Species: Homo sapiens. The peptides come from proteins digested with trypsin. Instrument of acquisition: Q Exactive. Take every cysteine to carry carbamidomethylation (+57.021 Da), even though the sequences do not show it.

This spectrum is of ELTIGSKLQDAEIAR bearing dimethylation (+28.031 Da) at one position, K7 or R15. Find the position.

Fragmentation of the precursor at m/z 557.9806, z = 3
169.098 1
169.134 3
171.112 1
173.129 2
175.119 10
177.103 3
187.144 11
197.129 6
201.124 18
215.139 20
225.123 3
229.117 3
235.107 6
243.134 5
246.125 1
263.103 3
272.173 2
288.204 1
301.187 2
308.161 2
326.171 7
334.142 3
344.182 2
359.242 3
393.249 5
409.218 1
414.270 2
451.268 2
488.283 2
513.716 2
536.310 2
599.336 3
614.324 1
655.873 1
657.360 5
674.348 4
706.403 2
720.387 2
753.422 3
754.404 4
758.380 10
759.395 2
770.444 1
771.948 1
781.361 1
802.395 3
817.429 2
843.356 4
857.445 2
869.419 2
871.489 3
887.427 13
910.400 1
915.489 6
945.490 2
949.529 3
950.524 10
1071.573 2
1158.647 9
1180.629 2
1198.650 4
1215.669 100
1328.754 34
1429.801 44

Supporting ion data: y1 at 175.119, y6 at 674.348 and y8 at 915.489. Fit: K7, not R15. The modification sits at K7, so the peptide is ELTIGSK[Dimethyl]LQDAEIAR.

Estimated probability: 0.90
Matched peaks: 171.11 IG internal; 175.12 y1; 215.14 a2; 225.12 b2-18; 243.13 b2; 301.19 GSK[Dimethyl] internal; 326.17 b3-18; 344.18 b3; 359.24 y3; 414.27 IGSK[Dimethyl] internal; 488.28 y4; 536.31 y9^2; 599.34 y11-18^2; 655.87 y12-18^2; 674.35 y6; 706.40 y13-18^2; 771.95 y14^2; 915.49 y8; 1158.65 y10; 1198.65 y11-17; 1215.67 y11; 1328.75 y12; 1429.80 y13